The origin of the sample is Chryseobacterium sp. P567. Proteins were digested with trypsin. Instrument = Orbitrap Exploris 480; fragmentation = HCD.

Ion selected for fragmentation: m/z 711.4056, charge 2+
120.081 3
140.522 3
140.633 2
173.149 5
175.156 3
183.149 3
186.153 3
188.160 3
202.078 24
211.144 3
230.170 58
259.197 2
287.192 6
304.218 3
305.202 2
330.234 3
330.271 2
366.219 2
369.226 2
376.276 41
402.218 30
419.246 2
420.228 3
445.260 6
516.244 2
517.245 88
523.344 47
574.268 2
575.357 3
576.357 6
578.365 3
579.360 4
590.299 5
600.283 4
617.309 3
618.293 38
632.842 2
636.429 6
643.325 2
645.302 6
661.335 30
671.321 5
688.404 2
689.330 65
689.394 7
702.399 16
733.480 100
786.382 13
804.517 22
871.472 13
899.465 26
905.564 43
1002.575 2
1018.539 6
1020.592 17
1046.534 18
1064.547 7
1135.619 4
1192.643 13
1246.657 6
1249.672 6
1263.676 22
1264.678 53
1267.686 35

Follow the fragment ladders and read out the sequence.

Neutral precursor mass: 1420.797 Da, from m/z 711.4056 at charge 2+.

y fragments, read from the C-terminus, starting with one water and one proton (19.018):
y1 376.276: +357.258 = K(+229.16)
y2 523.344: +147.068 = F
y3 636.429: +113.085 = L/I
y4 733.480: +97.051 = P
y5 804.517: +71.037 = A
y6 905.564: +101.047 = T
y7 1020.592: +115.028 = D
y8 1135.619: +115.027 = D
Intact peptide (MH+) less the final y ion: 286.18 = G with the terminal +229.16

Take a proton (1.007) as the start and read the b series from the N-terminus:
b1 287.192: +286.185 = G with the terminal +229.16
b2 402.218: +115.026 = D
b3 517.245: +115.027 = D
b4 618.293: +101.048 = T
b5 689.330: +71.037 = A
b6 786.382: +97.052 = P
b7 899.465: +113.083 = L/I
b8 1046.534: +147.069 = F
Whole peptide (MH+, less water) minus the last b ion: 357.26 = K(+229.16)

The matching sequence is (+229.16)-GDDTAPIFK(+229.16), which has a calculated mass of 1420.797 Da. These steps cannot tell L from I.

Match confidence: 0.99
Labelled peaks: 376.276 y1 +K(+229.16); 523.344 y2 +F; 636.429 y3 +I; 733.480 y4 +P; 804.517 y5 +A; 905.564 y6 +T; 1020.592 y7 +D; 1135.619 y8 +D; 287.192 b1 +(+229.16)-G; 402.218 b2 +D; 517.245 b3 +D; 618.293 b4 +T; 689.330 b5 +A; 786.382 b6 +P; 899.465 b7 +I; 1046.534 b8 +F; 1002.575 y7-18; 600.283 b4-18; 671.321 b5-18; 259.197 a1; 590.299 a4; 661.335 a5; 871.472 a7; 1018.539 a8; 702.399 parent-18^2+; 183.149 int. PI-28; 211.144 int. PI; 120.081 imm. F; 230.170 tag ion